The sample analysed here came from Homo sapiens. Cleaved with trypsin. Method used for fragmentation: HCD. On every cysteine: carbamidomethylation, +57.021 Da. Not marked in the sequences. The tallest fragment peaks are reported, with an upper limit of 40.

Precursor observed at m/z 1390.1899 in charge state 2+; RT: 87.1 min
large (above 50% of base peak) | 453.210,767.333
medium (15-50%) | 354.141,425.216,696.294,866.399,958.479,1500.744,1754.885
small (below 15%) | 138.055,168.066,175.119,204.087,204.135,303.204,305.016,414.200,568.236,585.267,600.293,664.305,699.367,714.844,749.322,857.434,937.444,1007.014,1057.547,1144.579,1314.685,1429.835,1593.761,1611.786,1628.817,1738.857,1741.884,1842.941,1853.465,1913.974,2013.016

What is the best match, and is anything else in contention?
(pyro)-QQNVDQAVATLQGEGLSVTGTVCHVGK (prob. 99%)

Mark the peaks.
204.135 = y2; 303.204 = y3; 354.141 = b3; 414.200 = internal VDQA; 425.216 = a4; 453.210 = b4; 568.236 = b5; 600.293 = y5; 696.294 = b6; 699.367 = y6; 749.322 = b7-H2O; 767.333 = b7; 857.434 = y8; 866.399 = b8; 937.444 = b9; 958.479 = y9; 1057.547 = y10; 1144.579 = y11; 1314.685 = y13; 1500.744 = y15; 1611.786 = y16-NH3; 1628.817 = y16; 1741.884 = y17; 1842.941 = y18; 1913.974 = y19

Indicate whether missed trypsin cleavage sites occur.
Zero missed sites.

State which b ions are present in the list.
b3, b4, b5, b6, b7, b8 and b9.

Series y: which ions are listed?
y2, y3, y5, y6, y8, y9, y10, y11, y13, y15, y16, y17, y18 and y19.